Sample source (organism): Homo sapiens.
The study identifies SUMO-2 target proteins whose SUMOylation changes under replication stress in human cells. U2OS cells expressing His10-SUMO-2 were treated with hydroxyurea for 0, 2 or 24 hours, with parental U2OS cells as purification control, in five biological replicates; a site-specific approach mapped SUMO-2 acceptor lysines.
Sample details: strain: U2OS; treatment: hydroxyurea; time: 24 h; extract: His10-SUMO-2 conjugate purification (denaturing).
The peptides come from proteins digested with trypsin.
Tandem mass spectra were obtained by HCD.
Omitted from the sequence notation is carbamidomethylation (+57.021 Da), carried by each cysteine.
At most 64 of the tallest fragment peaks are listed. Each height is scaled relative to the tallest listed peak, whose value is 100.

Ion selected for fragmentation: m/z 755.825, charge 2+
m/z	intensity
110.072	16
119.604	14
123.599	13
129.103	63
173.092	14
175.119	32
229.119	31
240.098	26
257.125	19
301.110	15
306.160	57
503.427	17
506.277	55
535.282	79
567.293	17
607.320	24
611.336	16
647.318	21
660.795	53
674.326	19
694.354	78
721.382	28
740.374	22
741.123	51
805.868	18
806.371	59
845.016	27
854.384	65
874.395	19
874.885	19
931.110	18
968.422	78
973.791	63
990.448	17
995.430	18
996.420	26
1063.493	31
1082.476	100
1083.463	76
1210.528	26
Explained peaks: 175.119 (y(1)); 257.125 (int QQ); 301.110 (b(2)); 306.160 (y(2)); 506.277 (y(4)); 607.320 (y(5)); 660.795 (y(11)-18(2+)); 694.354 (y(6)); 854.384 (y(7)); 968.422 (y(8)); 1082.476 (y(9)); 1210.528 (y(10))
Proposed sequence: (carb)-EQQNNCSTSLMR
Probability correct: 99%
Chemical formula: C56H95N21O24S2 | Calculated monoisotopic mass: 1509.6300 Da | Source protein: Serine protease FAM111A (FAM111A, Q96PZ2) | Location: 31-42 | Organism: Homo sapiens | Measured neutral mass: 1509.635 Da